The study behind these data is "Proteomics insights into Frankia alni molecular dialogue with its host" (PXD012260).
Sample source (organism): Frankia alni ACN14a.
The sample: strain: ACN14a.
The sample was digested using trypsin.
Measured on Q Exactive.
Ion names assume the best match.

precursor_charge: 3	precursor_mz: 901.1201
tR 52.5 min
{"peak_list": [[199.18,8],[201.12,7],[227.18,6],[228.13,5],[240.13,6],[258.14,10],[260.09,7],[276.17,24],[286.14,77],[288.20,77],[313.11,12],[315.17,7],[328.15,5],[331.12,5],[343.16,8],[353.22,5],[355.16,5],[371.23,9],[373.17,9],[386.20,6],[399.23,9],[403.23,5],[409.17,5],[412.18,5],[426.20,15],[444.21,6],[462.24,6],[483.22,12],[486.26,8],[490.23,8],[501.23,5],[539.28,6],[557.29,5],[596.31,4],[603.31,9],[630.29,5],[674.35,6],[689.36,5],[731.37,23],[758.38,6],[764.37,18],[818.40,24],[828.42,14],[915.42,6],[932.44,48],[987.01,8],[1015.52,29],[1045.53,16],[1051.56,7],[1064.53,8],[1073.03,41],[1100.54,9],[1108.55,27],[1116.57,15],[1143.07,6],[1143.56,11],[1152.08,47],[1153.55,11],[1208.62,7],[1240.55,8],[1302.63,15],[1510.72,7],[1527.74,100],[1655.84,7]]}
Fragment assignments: 1527.74 is y(15) | 286.14 is b(3) | 288.20 is y(2) | 932.44 is y(9) | 1152.08 is y(23)++ | 1073.03 is y(21)++ | 1015.52 is y(20)++ | 1108.55 is y(22)++ | 818.40 is y(8) | 276.17 is internal FK | 731.37 is y(7) | 764.37 is y(15)++ | 1045.53 is y(10) | 1302.63 is y(13) | 1116.57 is y(11) | 828.42 is y(16)++ | 483.22 is internal PQGEA | 1143.56 is y(23)-NH3++ | 258.14 is a(3) | 399.23 is b(4) | 371.23 is a(4) | 603.31 is y(5) | 1064.53 is y(21)-NH3++ | 987.01 is y(19)++ | 486.26 is b(5) | 343.16 is internal N(+0.98)GGI | 199.18 is internal LL-CO | 1510.72 is y(15)-NH3 | 315.17 is internal INS | 1655.84 is y(16) | 201.12 is internal LS | 386.20 is y(3)-NH3 | 674.35 is y(6) | 1143.07 is y(23)-H2O++ | 915.42 is y(9)-NH3 | 539.28 is b(6)-H2O | 227.18 is internal LL | 403.23 is y(3) | 557.29 is b(6) | 412.18 is internal PQGE | 228.13 is internal IN | 331.12 is internal SAN(+0.98)G | 596.31 is internal PQGEAI
Interpretation: GDLLSAN(+0.98)GGIFKPQGEAINSGAAEDIR
Confidence: near certain
Mods: deamidation on N7
Calculated mass: 2700.3355 Da
Intensity explained: 84%
Cleavages seen: 18 of 26
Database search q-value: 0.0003
Source protein: Malate dehydrogenase (mdh, Q0RE66)
Position in protein: 100-126